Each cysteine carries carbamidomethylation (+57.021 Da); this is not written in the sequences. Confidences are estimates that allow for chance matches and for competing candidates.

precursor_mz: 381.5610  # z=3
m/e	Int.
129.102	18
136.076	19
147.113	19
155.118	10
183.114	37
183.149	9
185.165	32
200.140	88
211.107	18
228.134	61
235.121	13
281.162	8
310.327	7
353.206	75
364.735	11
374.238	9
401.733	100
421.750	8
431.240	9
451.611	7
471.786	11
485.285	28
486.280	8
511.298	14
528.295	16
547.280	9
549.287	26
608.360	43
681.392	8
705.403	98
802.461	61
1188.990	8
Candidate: INIPPPHVQK [0.99]
Mods: none | Calculated mass: 1141.6608 Da | Precursor error: +0.3 ppm | Cleavages seen: 7 of 9 | From protein: Vigilin (BV898_13613, A0A1W0WA99) | Location: 329-338 | Protein's organism: Hypsibius exemplaris | Measured neutral mass: 1141.661 Da | Order taken from the database: I1-N2, V8-Q9
Fragment ions:
  401.733 y7 2+
  705.403 y6
  200.140 a2
  353.206 y6 2+
  802.461 y7
  228.134 b2
  608.360 y5
  147.113 y1
  211.107 b2-NH3
  129.102 y1-H2O
  528.295 internal PPPHV
  511.298 y4
  235.121 internal PH
  374.238 y3
  431.240 internal PPHV

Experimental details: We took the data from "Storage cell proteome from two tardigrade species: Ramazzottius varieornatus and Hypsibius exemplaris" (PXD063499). The study covers Ramazzottius varieornatus and Hypsibius exemplaris. The sample: material: storage cells; treatment: starved 48 h. Digestion protease: trypsin. For these measurements the instrument was Orbitrap Exploris 480 and fragmentation was done by HCD.